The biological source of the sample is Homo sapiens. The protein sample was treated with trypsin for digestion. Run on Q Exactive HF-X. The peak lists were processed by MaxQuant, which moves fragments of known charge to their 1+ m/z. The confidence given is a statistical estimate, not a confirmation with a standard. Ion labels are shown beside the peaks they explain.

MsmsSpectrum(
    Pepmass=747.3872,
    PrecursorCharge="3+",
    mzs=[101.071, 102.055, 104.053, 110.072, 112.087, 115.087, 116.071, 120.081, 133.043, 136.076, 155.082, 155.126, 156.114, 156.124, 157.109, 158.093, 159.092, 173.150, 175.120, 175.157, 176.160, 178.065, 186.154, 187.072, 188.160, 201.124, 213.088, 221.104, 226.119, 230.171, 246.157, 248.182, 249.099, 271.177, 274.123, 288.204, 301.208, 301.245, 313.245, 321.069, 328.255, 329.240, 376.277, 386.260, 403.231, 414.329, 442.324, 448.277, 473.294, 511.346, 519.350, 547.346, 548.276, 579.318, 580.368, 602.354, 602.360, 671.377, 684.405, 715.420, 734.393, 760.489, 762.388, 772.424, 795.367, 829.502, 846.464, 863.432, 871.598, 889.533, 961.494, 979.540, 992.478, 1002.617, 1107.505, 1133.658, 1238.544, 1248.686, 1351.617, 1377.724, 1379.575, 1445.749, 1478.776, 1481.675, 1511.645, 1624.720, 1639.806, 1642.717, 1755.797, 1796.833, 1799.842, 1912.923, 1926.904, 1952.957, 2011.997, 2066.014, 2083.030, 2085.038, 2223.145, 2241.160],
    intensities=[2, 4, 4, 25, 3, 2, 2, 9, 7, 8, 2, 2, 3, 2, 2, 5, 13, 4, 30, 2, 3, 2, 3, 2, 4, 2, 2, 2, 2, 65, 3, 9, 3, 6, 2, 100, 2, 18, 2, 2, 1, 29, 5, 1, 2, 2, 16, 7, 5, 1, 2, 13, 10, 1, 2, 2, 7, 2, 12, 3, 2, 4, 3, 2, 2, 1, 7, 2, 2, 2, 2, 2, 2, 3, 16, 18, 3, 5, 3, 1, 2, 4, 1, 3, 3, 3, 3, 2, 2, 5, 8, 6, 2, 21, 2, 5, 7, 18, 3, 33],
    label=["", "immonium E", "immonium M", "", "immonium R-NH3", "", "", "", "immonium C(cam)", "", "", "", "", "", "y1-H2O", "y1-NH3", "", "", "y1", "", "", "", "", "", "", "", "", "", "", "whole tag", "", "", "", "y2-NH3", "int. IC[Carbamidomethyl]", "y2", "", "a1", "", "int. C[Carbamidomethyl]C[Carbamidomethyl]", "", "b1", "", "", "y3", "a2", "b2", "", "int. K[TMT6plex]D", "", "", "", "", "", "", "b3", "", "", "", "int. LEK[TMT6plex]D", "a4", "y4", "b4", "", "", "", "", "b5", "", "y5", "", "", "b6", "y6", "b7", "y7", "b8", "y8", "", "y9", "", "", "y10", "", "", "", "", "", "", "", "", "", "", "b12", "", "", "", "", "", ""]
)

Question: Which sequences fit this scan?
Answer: [TMT6plex]-VIC[Carbamidomethyl]C[Carbamidomethyl]TEDMLEK[TMT6plex]DLR (prob. 99%)

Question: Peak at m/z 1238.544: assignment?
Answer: The peak at m/z 1238.544 comes from b8, that is, the first 8 residues (VICCTEDM), charge 1+.

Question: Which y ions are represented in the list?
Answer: y1, y2, y3, y4, y5, y6, y7, y8, y9 and y10.